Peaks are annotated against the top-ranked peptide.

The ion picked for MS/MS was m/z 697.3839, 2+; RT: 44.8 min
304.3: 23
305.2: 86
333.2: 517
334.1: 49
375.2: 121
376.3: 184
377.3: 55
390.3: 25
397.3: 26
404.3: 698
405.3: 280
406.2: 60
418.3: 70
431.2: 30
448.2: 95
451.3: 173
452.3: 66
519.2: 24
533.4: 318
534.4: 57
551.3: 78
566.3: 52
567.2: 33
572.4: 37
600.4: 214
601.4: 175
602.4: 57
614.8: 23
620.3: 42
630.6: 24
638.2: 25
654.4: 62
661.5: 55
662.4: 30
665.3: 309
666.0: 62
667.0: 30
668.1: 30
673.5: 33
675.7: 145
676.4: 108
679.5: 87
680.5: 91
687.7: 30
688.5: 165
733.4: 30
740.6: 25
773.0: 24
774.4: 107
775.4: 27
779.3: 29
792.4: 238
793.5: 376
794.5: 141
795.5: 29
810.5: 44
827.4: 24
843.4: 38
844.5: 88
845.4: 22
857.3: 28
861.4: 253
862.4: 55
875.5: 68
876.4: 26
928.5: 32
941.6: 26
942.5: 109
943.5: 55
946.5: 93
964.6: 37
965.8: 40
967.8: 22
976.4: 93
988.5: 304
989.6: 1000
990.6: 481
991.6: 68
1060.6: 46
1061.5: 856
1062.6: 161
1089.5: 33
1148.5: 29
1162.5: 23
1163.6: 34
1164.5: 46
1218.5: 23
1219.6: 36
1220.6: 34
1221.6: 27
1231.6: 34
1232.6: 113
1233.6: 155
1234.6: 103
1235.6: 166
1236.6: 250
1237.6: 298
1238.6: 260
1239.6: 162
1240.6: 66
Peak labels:
y3	333.2
y4	448.2
y5	519.2
y6	620.3
y7	733.4
y8	861.4
y9	976.4
b1	418.3
b2	533.4
b4	774.4
b5	875.5
b6	946.5
b7	1061.5
b8	1148.5
b9	1219.6
y8-H2O	843.4
y8-NH3	844.5
b6-H2O	928.5
a1	390.3
precursor-H2O++	688.5
b2 isotope	534.4
b4 isotope	775.4
y8-NH3 isotope	845.4
y8 isotope	862.4
b5 isotope	876.4
b7 isotope	1062.6
b9 isotope	1220.6
ID: [TMTpro]-LDQLTAN[Deamidated]SAR - near certain
Formula: C52[13C]7H101N15[15N]2O21 | Precursor error: -0.1 ppm | Explained intensity: 28% | Bond coverage: 9 of 9 | Residues the ladder does not order: none

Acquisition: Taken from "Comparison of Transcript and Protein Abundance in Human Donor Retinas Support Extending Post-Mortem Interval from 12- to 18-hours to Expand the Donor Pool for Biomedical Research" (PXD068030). Material from Homo sapiens was analysed. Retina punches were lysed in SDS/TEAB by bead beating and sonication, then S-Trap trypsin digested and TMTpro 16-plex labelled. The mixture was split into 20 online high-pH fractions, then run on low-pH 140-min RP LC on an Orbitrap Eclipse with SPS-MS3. Protein cleavage by trypsin. Setup: Orbitrap Eclipse, CID. Fragments were measured at unit resolution, so match them within 0.5 m/z.